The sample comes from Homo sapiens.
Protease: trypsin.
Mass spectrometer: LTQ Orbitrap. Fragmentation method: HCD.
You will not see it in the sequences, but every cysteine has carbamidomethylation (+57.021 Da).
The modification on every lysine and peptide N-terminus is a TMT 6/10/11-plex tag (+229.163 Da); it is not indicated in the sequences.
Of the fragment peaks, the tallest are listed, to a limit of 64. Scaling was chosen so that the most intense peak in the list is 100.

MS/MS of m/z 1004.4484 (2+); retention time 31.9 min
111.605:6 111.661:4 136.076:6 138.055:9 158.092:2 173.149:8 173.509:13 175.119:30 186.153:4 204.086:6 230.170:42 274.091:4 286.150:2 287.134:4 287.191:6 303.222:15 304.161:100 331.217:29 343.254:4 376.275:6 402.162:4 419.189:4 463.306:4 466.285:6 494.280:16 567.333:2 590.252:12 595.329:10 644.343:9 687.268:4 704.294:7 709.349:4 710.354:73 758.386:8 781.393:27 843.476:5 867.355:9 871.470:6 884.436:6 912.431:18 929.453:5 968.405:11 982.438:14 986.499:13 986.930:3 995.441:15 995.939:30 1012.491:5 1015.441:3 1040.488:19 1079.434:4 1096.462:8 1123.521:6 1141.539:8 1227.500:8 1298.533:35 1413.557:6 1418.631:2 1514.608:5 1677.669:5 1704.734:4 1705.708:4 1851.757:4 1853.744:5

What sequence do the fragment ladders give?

The precursor m/z of 1004.4484 at charge 2+ translates to a neutral mass of 2006.882 Da.

y ladder, starting at 19.018 for water plus a proton, read from the C-terminus:
y1 175.119: +156.101 = R
y2 304.161: +129.042 = E
y3 419.189: +115.028 = D
y5 590.252: +171.063 = perhaps G + N (order unknown)
y6 704.294: +114.042 = N
y7 867.355: +163.061 = Y
y8 968.405: +101.050 = T
y9 1096.462: +128.057 = Q
y10 1227.500: +131.038 = M
y11 1298.533: +71.033 = A
y12 1413.557: +115.024 = D
y13 1514.608: +101.051 = T
y14 1677.669: +163.061 = Y
From the final y ion to the whole peptide (MH+): 330.22 = T with the terminal +229.16

Series: b; read from: N-terminus; start: a proton (1.007):
b1 331.217: +330.210 = T with the terminal +229.16
b2 494.280: +163.063 = Y
b3 595.329: +101.049 = T
b4 710.354: +115.025 = D
b5 781.393: +71.039 = A
b6 912.431: +131.038 = M
b7 1040.488: +128.057 = Q
b8 1141.539: +101.051 = T
b10 1418.631: +277.092 = perhaps N + Y (order unknown)
b? 1704.734: +286.103 = a gap of unknown composition
Delta mass, final b ion to full peptide (MH+ minus water): 285.14 = perhaps E + R, or V + W (order unknown)

The steps fix TYTDAMQTYN<171.063>DER, where a mass stands for residues that they leave open.

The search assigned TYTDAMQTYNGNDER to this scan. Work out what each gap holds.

GN accounts for the 171.063 gap (calc. 171.064).
Total: 2006.884 Da calculated, 2006.882 Da from the precursor.

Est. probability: 99%
Ions assigned: 136.076 (Imm-Y), 158.092 (y1-NH3), 175.119 (y1), 230.170 (cleaved tag), 286.150 (y2-H2O), 287.134 (y2-NH3), 303.222 (a1), 304.161 (y2), 331.217 (b1), 402.162 (y3-NH3), 419.189 (y3), 466.285 (a2), 494.280 (b2), 567.333 (a3), 590.252 (y5), 595.329 (b3), 687.268 (y6-NH3), 704.294 (y6), 710.354 (b4), 781.393 (b5), 867.355 (y7), 884.436 (a6), 912.431 (b6), 968.405 (y8), 995.441 (precursor-H2O^2), 995.939 (precursor-NH3^2), 1012.491 (a7), 1040.488 (b7), 1079.434 (y9-NH3), 1096.462 (y9), 1123.521 (b8-H2O), 1141.539 (b8), 1227.500 (y10), 1298.533 (y11), 1413.557 (y12), 1418.631 (b10), 1514.608 (y13), 1677.669 (y14), 1704.734 (b13)